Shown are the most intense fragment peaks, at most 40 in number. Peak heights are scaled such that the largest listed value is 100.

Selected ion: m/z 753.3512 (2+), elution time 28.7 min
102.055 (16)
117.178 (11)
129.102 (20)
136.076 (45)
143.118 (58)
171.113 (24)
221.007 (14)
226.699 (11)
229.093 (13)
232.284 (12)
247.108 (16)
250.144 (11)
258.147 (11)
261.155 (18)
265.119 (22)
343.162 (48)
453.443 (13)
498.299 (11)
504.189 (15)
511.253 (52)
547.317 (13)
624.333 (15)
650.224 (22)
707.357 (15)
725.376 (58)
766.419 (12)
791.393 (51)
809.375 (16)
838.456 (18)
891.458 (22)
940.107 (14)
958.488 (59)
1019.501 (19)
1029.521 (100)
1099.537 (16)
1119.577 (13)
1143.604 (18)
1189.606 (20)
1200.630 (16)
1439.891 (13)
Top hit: EYNNM(ox)ITLSYNK, probability 99%
PTMs: oxidation on M5 | Calculated mass: 1504.6868 Da | Precursor mass error: +0.7 ppm | Explained intensity: 33% | Bond coverage: 6 of 11 | Protein match: L,D-TPase catalytic domain-containing protein (CD630_29630, Q184F4) | Position in protein: 122-133 | Organism: Clostridioides difficile | Residues whose order the peaks leave open: E1-N3, N4-M5, S9-Y10, N11-K12
Identified fragments: {"a1": 102.055, "y1-H2O": 129.102, "imm Y": 136.076, "y2": 261.155, "a2": 265.119, "y4": 511.253, "y5": 624.333, "b5-H2O": 650.224, "y6-H2O": 707.357, "y6": 725.376, "y7": 838.456, "y9": 1099.537}

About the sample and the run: The sample material stems from Clostridioides difficile 630. Conditions of this sample: strain: 630Δerm; genotype: wild type; material: cells; medium: brain heart infusion; treatment: none (control, before nisin); time: 0 min; extract: membrane fraction; method: Q Exactive, top10 DDA. The protein sample was treated with trypsin for digestion. Fragmentation mode: HCD.